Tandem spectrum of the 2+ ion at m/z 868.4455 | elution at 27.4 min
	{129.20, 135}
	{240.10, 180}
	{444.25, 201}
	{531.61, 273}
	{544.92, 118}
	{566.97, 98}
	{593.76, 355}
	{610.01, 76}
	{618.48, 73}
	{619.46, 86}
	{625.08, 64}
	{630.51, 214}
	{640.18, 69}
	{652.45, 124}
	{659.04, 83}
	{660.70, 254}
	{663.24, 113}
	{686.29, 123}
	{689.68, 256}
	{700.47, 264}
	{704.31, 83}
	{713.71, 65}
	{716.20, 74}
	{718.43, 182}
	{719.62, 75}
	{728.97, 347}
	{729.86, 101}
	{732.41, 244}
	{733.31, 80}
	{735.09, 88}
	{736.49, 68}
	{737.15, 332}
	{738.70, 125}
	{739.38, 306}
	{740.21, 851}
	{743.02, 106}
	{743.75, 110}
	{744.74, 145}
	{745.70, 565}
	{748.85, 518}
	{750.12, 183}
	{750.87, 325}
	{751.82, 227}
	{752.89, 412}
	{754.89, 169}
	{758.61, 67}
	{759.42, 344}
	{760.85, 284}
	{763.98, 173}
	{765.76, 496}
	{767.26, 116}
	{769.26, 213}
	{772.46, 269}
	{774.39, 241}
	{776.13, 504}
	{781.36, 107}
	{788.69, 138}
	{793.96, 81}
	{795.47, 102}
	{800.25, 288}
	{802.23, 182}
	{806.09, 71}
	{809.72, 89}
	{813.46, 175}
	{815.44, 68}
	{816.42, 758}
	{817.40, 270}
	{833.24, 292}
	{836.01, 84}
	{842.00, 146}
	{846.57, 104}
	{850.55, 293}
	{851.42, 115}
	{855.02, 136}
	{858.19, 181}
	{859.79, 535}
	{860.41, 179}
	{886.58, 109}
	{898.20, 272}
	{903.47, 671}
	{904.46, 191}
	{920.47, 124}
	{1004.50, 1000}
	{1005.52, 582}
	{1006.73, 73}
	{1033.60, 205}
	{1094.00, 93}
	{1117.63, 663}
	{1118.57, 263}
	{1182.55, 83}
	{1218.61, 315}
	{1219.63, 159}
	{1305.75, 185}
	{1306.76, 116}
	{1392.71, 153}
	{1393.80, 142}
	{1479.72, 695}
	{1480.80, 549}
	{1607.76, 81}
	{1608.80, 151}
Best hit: KQSSSTITSPTSSPATR, confident
Calculated mass: 1734.8748 Da | Mass error: +0.9 ppm | Share of listed intensity explained: 40% | Backbone bonds with an ion: 12 of 16 | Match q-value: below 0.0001 | From protein: Membrane-associated kinase regulator 5 (MAKR5, Q9FLX4) | Position in protein: 190-206 | Taxon: Arabidopsis thaliana
Annotation: 444.25 = y_4, 618.48 = y_6, 816.42 = y_8, 903.47 = y_9, 1004.50 = y_10, 1117.63 = y_11, 1218.61 = y_12, 610.01 = y_12++, 1305.75 = y_13, 1392.71 = y_14, 1479.72 = y_15, 740.21 = y_15++, 1607.76 = y_16, 732.41 = b_7, 920.47 = b_9, 781.36 = b_16++, 240.10 = b_2-NH3, 815.44 = b_8-H2O, 704.31 = a_7, 859.79 = precursor-H2O++, 733.31 = b_7 13C, 817.40 = y_8 13C, 904.46 = y_9 13C, 1005.52 = y_10 13C, 1219.63 = y_12 13C, 1306.76 = y_13 13C, 1393.80 = y_14 13C, 1480.80 = y_15 13C

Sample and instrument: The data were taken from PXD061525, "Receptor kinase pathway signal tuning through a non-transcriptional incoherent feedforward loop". Origin (species): Arabidopsis thaliana. Recorded for this sample: treatment: CLE45 peptide; material: roots; dose: 20 nM; time: 3 h treatment; extract: anti-GFP immunoprecipitate, gel lane 15-250 kDa. Enzyme: trypsin. The instrument in this experiment was Orbitrap Fusion. The fragment scans are low resolution (about ±0.5 m/z).